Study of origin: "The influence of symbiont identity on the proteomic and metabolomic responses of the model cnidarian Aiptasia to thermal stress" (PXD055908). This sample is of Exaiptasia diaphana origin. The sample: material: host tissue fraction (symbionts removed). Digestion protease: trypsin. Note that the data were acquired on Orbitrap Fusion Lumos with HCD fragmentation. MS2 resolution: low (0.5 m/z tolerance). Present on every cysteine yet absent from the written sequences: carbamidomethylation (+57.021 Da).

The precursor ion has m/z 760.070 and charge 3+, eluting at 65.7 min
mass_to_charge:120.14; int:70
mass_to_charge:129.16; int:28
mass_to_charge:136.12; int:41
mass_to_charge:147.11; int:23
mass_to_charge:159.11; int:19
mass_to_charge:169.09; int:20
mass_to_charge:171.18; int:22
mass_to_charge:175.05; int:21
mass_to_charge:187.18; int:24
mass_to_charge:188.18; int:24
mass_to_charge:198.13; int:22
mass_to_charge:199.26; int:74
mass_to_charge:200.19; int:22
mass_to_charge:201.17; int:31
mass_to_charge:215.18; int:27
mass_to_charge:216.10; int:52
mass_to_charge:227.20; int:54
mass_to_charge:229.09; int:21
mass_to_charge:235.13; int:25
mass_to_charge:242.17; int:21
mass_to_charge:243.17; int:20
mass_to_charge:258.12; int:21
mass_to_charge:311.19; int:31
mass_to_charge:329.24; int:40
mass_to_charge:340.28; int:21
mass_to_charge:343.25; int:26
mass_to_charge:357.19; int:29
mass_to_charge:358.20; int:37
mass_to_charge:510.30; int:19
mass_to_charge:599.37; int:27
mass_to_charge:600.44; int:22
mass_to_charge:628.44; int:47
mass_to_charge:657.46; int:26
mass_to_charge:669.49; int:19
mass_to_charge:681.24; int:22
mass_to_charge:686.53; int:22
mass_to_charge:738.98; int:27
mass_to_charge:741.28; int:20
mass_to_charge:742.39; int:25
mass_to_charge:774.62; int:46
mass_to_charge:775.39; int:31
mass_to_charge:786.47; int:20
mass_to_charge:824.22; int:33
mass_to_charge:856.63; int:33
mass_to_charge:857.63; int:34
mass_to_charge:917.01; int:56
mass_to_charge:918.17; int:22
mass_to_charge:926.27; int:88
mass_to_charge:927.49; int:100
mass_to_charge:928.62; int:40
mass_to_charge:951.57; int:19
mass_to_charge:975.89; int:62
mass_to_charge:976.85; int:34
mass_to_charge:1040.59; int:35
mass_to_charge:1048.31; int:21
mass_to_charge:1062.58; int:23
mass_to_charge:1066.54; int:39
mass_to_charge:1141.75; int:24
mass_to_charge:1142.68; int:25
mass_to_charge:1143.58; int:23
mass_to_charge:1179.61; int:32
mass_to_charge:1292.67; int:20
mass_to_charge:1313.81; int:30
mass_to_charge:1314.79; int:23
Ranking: {"NTLVGSDDYGDTLAAVQGLLKK": "99%"}
PTMs: none
Calculated mass: 2277.1852 Da
Explained intensity: 40%
Bond coverage: 11 of 21
Source protein: Spectrin alpha chain (A0A913XIN2)
Residues: 1836-1857
Taxon: Exaiptasia diaphana
Residues the ladder does not order: N1-T2, G5-D8, G10-D11, A15-V16, Q17-K21
Ions assigned:
mass_to_charge:120.14; int:70; ann:?
mass_to_charge:129.16; int:28; ann:y1-H2O
mass_to_charge:136.12; int:41; ann:immonium Y
mass_to_charge:147.11; int:23; ann:y1
mass_to_charge:159.11; int:19; ann:?
mass_to_charge:169.09; int:20; ann:?
mass_to_charge:171.18; int:22; ann:?
mass_to_charge:175.05; int:21; ann:?
mass_to_charge:187.18; int:24; ann:?
mass_to_charge:188.18; int:24; ann:?
mass_to_charge:198.13; int:22; ann:b2-H2O
mass_to_charge:199.26; int:74; ann:?
mass_to_charge:200.19; int:22; ann:?
mass_to_charge:201.17; int:31; ann:?
mass_to_charge:215.18; int:27; ann:?
mass_to_charge:216.10; int:52; ann:b2
mass_to_charge:227.20; int:54; ann:?
mass_to_charge:229.09; int:21; ann:?
mass_to_charge:235.13; int:25; ann:?
mass_to_charge:242.17; int:21; ann:?
mass_to_charge:243.17; int:20; ann:?
mass_to_charge:258.12; int:21; ann:y2-NH3
mass_to_charge:311.19; int:31; ann:b3-H2O
mass_to_charge:329.24; int:40; ann:b3
mass_to_charge:340.28; int:21; ann:?
mass_to_charge:343.25; int:26; ann:?
mass_to_charge:357.19; int:29; ann:?
mass_to_charge:358.20; int:37; ann:?
mass_to_charge:510.30; int:19; ann:?
mass_to_charge:599.37; int:27; ann:?
mass_to_charge:600.44; int:22; ann:?
mass_to_charge:628.44; int:47; ann:?
mass_to_charge:657.46; int:26; ann:y13++
mass_to_charge:669.49; int:19; ann:y6-NH3
mass_to_charge:681.24; int:22; ann:?
mass_to_charge:686.53; int:22; ann:y6
mass_to_charge:738.98; int:27; ann:y14++
mass_to_charge:741.28; int:20; ann:?
mass_to_charge:742.39; int:25; ann:?
mass_to_charge:774.62; int:46; ann:?
mass_to_charge:775.39; int:31; ann:?
mass_to_charge:786.47; int:20; ann:?
mass_to_charge:824.22; int:33; ann:?
mass_to_charge:856.63; int:33; ann:y8
mass_to_charge:857.63; int:34; ann:?
mass_to_charge:917.01; int:56; ann:?
mass_to_charge:918.17; int:22; ann:?
mass_to_charge:926.27; int:88; ann:y18++
mass_to_charge:927.49; int:100; ann:y9
mass_to_charge:928.62; int:40; ann:y9 13C
mass_to_charge:951.57; int:19; ann:?
mass_to_charge:975.89; int:62; ann:y19++
mass_to_charge:976.85; int:34; ann:?
mass_to_charge:1040.59; int:35; ann:y10
mass_to_charge:1048.31; int:21; ann:?
mass_to_charge:1062.58; int:23; ann:?
mass_to_charge:1066.54; int:39; ann:b21++
mass_to_charge:1141.75; int:24; ann:y11
mass_to_charge:1142.68; int:25; ann:?
mass_to_charge:1143.58; int:23; ann:?
mass_to_charge:1179.61; int:32; ann:?
mass_to_charge:1292.67; int:20; ann:?
mass_to_charge:1313.81; int:30; ann:y13
mass_to_charge:1314.79; int:23; ann:y13 13C